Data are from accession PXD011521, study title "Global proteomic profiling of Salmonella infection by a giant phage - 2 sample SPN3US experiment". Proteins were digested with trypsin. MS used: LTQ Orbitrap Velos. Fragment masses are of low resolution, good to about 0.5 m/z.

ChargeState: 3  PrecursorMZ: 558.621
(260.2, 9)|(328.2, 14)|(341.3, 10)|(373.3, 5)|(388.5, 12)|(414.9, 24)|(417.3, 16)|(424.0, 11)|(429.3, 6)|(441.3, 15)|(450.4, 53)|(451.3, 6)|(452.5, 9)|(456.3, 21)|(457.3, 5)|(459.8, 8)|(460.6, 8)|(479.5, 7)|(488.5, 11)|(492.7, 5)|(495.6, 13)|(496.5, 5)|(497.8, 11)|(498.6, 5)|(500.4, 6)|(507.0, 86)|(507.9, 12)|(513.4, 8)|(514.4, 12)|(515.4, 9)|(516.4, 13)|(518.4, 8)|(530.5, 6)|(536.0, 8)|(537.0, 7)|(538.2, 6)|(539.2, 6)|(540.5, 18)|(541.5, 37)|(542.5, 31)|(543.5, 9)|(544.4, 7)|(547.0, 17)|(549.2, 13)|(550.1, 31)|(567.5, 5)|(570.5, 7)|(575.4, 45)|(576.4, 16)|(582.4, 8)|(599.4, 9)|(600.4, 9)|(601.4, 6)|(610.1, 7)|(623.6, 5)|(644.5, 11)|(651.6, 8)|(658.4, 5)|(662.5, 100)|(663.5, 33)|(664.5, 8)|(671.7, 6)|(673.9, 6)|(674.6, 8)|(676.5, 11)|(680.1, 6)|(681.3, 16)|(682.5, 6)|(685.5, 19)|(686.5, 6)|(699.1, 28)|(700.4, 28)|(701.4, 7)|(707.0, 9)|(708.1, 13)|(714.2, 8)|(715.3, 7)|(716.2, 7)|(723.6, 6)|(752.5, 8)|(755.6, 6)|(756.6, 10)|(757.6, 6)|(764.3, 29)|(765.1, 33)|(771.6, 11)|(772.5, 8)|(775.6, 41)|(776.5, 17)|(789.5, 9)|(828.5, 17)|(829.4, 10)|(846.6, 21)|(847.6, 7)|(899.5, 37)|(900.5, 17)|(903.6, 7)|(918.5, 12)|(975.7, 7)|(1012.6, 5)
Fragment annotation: 260.2 [y2] | 328.2 [b3] | 373.3 [y3] | 388.5 [y7^2] | 414.9 [b8^2 or y8-H2O^2] | 424.0 [y8^2] | 441.3 [b9-H2O^2] | 450.4 [b9^2] | 456.3 [b4] | 457.3 [b4 M+1] | 488.5 [y9^2] | 507.0 [b10^2] | 513.4 [b5] | 541.5 [b11-H2O^2] | 550.1 [b11^2] | 575.4 [y5] | 576.4 [y5 M+1] | 600.4 [b6] | 610.1 [y12^2] | 644.5 [y6-H2O] | 662.5 [y6] | 663.5 [y6 M+1] | 708.1 [b14^2] | 723.6 [y14^2] | 775.6 [y7] | 776.5 [y7 M+1] | 828.5 [b8] | 829.4 [b8 M+1] | 846.6 [y8] | 847.6 [y8 M+1] | 899.5 [b9] | 900.5 [b9 M+1] | 975.7 [y9] | 1012.6 [b10]
Putative IDs: {"[+42.0106]-ADVQGSVEAISDSLLK": 0.80}